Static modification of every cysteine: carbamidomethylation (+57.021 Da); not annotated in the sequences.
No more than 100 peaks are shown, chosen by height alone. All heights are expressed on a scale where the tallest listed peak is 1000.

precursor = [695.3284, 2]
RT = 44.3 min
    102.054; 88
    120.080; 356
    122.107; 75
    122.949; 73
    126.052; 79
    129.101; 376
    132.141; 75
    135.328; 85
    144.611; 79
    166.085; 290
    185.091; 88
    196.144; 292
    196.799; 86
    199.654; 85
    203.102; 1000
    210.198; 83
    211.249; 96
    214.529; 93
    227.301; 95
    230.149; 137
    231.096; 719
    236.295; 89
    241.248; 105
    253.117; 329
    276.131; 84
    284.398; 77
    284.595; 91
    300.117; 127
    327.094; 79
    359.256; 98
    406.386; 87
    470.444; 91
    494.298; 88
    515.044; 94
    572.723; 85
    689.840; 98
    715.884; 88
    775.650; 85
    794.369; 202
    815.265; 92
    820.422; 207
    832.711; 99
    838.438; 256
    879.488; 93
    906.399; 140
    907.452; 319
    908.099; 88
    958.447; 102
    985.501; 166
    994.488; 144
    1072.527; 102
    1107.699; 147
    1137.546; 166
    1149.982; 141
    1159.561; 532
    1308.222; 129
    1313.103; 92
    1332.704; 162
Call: TESSFQDTKISF
How sure: almost certain
Modified residues: none | Calculated mass: 1388.6460 Da | Cleavages seen: 7 of 11 | Organism: Homo sapiens
Ions assigned: 203.102 [a2], 231.096 [b2], 1159.561 [y10], 120.080 [imm. F], 253.117 [y2], 166.085 [y1], 838.438 [y7], 820.422 [y7-H2O], 1137.546 [b10], 985.501 [y8], 230.149 [int. TK], 300.117 [b3-H2O], 1072.527 [y9], 102.054 [imm. E], 494.298 [y4]

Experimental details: Origin (species): Homo sapiens. Ions fragmented via HCD.